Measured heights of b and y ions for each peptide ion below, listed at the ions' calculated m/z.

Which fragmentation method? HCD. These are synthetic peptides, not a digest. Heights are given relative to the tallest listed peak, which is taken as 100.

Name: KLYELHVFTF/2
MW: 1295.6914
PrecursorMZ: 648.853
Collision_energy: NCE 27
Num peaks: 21
166.086 29 y1
242.186 15 b2
267.134 87 y2
392.721 80 b6++
405.250 7 b3
414.202 22 y3
442.255 87 b7++
513.271 4 y4
515.790 73 b8++
534.292 8 b4
566.313 85 b9++
647.376 18 b5
650.330 26 y5
763.414 15 y6
784.435 63 b6
883.504 100 b7
892.456 11 y7
1030.572 61 b8
1055.520 56 y8
1131.620 11 b9
1168.604 36 y9

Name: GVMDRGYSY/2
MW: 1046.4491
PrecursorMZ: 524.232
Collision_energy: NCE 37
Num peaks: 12
157.097 14 b2
182.081 51 y1
269.113 23 y2
288.138 1 b3
489.198 1 y4
559.266 5 b5
616.287 7 b6
645.299 15 y5
760.326 28 y6
779.350 12 b7
866.383 9 b8
891.367 100 y7

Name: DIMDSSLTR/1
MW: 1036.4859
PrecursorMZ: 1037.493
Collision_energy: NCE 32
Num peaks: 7
175.119 27 y1
229.118 9 b2
475.186 7 b4
476.283 9 y4
563.315 100 y5
678.342 7 y6
922.466 43 y8

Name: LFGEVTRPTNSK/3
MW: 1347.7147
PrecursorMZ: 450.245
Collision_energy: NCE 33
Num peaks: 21
147.113 13 y1
234.145 16 y2
261.160 8 b2
318.181 1 b3
348.188 5 y3
402.222 4 y7++
402.224 4 b7++
449.235 2 y4
451.756 18 y8++
516.278 10 y9++
544.788 100 y10++
546.288 14 y5
546.292 14 b5
601.812 1 b11++
618.323 53 y11++
702.389 8 y6
803.437 29 y7
803.441 29 b7
902.505 19 y8
1031.548 4 y9
1088.569 11 y10

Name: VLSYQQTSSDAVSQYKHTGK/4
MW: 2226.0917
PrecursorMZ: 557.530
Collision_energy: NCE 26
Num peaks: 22
147.113 13 y1
204.134 5 y2
213.160 36 b2
300.192 5 b3
305.182 10 y3
474.749 10 y8++
524.283 12 y9++
546.269 5 y15+++
559.801 26 y10++
588.955 6 y16+++
591.314 11 b5
617.315 26 y11++
660.831 50 y12++
672.320 5 y18+++
704.347 100 y13++
710.015 5 y19+++
719.372 5 b6
754.871 59 y14++
818.900 14 y15++
820.420 5 b7
882.929 6 y16++
948.490 12 y8

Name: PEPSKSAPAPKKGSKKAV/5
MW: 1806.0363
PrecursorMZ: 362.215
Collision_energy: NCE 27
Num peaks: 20
118.086 8 y1
189.123 7 y2
227.103 9 b2
314.875 20 y9+++
317.218 7 y3
349.179 7 b7++
359.235 7 y7++
370.905 21 y11+++
394.584 3 y12+++
423.282 12 y8++
471.808 100 y9++
495.303 3 y15+++
497.616 14 b15+++
507.327 13 y10++
555.853 35 y11++
589.367 13 y6
591.372 25 y12++
717.462 19 y7
845.557 4 y8
942.609 4 y9